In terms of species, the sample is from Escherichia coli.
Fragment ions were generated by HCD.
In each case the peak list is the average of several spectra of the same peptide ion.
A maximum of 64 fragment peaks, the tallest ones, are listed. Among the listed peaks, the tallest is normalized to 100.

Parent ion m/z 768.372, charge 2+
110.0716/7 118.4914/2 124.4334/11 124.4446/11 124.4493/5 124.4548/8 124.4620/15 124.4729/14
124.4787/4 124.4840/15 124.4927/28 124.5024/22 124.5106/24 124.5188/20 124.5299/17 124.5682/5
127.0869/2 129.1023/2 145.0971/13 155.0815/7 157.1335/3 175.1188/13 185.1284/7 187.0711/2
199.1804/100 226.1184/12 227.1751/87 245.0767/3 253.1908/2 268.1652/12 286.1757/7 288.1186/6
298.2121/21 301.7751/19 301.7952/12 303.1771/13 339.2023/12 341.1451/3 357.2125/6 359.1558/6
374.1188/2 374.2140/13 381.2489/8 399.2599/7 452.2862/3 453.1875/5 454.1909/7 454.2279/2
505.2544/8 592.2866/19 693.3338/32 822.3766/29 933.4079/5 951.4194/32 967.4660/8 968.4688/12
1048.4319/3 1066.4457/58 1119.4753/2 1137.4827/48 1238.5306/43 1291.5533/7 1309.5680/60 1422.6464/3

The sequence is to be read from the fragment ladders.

From precursor m/z 768.372 and charge 2+, the neutral mass comes to 1534.729 Da.

Series: y; read from: C-terminus; start: water plus a proton (19.018):
y1 175.1188: +156.1010 = R
y(n) 303.1771: +128.0583 = a gap, perhaps Q, or A + G
y(n) 374.2140: +71.0369 = A
y(n) 505.2544: +131.0404 = M
y(n) 592.2866: +87.0322 = S
y(n) 693.3338: +101.0472 = T
y(n) 822.3766: +129.0428 = E
y(n) 951.4194: +129.0428 = E
y(n) 1066.4457: +115.0263 = D
y(n) 1137.4827: +71.0370 = A
y(n) 1238.5306: +101.0479 = T
y(n) 1309.5680: +71.0374 = A
y(n) 1422.6464: +113.0784 = L/I
Mass difference, last y ion to MH+: 113.09 = L/I

Beginning at a proton (1.007), read the b ions from the N-terminus:
b2 227.1751: +226.1678 = a mass that would fit L/I + L/I
b3 298.2121: +71.0370 = A
b4 399.2599: +101.0478 = T

So far the sequence reads LLATADEETSMA<gap 128.0583>R, with masses in place of the unread parts. L = Leu or Ile.

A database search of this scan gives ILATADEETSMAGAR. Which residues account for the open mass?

The gap of 128.0583 is GA, calculated 128.059.
Total: 1534.730 Da calculated, 1534.729 Da from the precursor.

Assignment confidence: very high, 99%
Peak identities: 157.13 internal LA-CO, 175.12 y1, 185.13 internal LA, 187.07 internal AD, 199.18 a2, 227.18 b2, 245.08 internal DE, 268.17 internal LAT-H2O, 286.18 internal LAT, 288.12 internal TAD, 298.21 b3, 303.18 y3, 357.21 internal LATA, 359.16 internal ATAD, 374.12 internal DEE, 374.21 y4, 381.25 b4-H2O, 399.26 b4, 452.29 b5-H2O, 505.25 y5, 592.29 y6, 693.33 y7, 822.38 y8, 933.41 y9-H2O, 951.42 y9, 1048.43 y10-H2O, 1066.45 y10, 1119.48 y11-H2O, 1137.48 y11, 1238.53 y12, 1291.55 y13-H2O, 1309.57 y13, 1422.65 y14